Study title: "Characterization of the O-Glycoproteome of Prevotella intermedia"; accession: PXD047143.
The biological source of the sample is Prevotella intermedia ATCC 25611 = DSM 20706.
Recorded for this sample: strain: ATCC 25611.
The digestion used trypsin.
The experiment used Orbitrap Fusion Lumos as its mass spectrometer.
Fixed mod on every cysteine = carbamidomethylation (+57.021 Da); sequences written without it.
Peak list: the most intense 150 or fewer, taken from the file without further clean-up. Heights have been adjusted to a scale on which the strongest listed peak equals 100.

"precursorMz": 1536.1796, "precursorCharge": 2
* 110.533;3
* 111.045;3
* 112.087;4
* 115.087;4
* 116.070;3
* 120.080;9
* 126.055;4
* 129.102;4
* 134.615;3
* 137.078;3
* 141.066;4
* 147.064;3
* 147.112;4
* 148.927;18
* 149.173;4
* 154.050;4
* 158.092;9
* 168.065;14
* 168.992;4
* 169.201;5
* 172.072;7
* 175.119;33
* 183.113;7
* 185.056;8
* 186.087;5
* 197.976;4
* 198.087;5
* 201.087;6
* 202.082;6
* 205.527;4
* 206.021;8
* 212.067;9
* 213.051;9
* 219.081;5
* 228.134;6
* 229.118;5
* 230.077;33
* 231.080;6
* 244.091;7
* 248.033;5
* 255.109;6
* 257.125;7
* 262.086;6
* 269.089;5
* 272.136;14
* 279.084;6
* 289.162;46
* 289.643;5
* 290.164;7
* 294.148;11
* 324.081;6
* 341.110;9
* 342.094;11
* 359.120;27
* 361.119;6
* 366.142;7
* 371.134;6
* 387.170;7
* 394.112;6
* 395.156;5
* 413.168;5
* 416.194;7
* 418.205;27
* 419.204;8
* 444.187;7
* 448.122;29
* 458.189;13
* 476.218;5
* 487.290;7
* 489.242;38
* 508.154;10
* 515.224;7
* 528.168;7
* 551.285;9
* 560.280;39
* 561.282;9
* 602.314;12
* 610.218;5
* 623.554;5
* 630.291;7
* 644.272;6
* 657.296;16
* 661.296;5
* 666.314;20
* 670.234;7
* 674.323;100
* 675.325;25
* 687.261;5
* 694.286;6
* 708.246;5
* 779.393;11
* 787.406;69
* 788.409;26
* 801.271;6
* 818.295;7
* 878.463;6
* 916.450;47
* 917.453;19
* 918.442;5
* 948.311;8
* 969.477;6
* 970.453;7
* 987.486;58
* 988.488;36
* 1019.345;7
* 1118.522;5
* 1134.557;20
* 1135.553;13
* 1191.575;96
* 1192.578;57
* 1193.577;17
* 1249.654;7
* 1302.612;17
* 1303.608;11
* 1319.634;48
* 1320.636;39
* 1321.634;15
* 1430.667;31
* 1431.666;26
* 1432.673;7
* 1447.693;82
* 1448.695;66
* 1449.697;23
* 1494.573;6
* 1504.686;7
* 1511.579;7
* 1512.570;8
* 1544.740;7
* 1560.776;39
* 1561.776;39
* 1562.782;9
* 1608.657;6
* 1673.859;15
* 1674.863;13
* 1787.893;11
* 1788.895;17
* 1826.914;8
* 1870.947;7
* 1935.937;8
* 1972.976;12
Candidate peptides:
- DNEVNDMM[+15.9949]ATM[+15.9949]NLIQQGFAEINAAENR (95%)
Modified residues: oxidation on M8 and oxidation on M11 | Molecular formula: C124H199N37O48S3 | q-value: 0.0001 | Protein: Lipoprotein (CTI16_02160, A0A0T7AN79) | Observed mass: 3070.345 Da | Stretches of unproven order: D1-N2, N5-D6, M8-M11
Fragment ions: 175.119 -> y1 | 289.162 -> y2 | 418.205 -> y3 | 489.242 -> y4 | 560.280 -> y5 | 674.323 -> y6 | 787.406 -> y7 | 916.450 -> y8 | 987.486 -> y9 | 1134.557 -> y10 | 1191.575 -> y11 | 1319.634 -> y12 | 1447.693 -> y13 | 1560.776 -> y14 | 1673.859 -> y15 | 1787.893 -> y16 | 230.077 -> b2 | 359.120 -> b3 | 458.189 -> b4 | 687.261 -> b6 | 818.295 -> b7 | 1511.579 -> b13 | 158.092 -> y1-17 | 272.136 -> y2-17 | 657.296 -> y6-17 | 969.477 -> y9-18 | 970.453 -> y9-17 | 1302.612 -> y12-17 | 1430.667 -> y13-17 | 1870.947 -> y17-64 | 1118.522 -> y20-18^2 | 212.067 -> b2-18 | 213.051 -> b2-17 | 341.110 -> b3-18 | 342.094 -> b3-17 | 670.234 -> b6-17 | 801.271 -> b7-17 | 948.311 -> b8-17 | 1019.345 -> b9-17 | 202.082 -> a2 | 186.087 -> internal QG | 201.087 -> internal AE | 219.081 -> internal M[+15.9949]A | 228.134 -> internal NL | 229.118 -> internal EV | 244.091 -> internal NE | 257.125 -> internal QQ | 262.086 -> internal M[+15.9949]N | 279.084 -> internal MM[+15.9949] | 361.119 -> internal NDM | 394.112 -> internal DMM[+15.9949] | 476.218 -> internal TM[+15.9949]NL | 508.154 -> internal NDMM[+15.9949] | 112.087 -> immonium R-17 | 120.080 -> immonium F | 231.080 -> b2 M+1 | 290.164 -> y2 M+1 | 419.204 -> y3 M+1 | 561.282 -> y5 M+1 | 675.325 -> y6 M+1 | 788.409 -> y7 M+1 | 917.453 -> y8 M+1 | 988.488 -> y9 M+1 | 1135.553 -> y10 M+1 | 1192.578 -> y11 M+1 | 1193.577 -> y11 M+2 | 1303.608 -> y12-17 M+1 | 1320.636 -> y12 M+1 | 1321.634 -> y12 M+2 | 1431.666 -> y13-17 M+1 | 1432.673 -> y13-17 M+2 | 1448.695 -> y13 M+1 | 1449.697 -> y13 M+2 | 1512.570 -> b13 M+1 | 1561.776 -> y14 M+1 | 1562.782 -> y14 M+2 | 1674.863 -> y15 M+1 | 1788.895 -> y16 M+1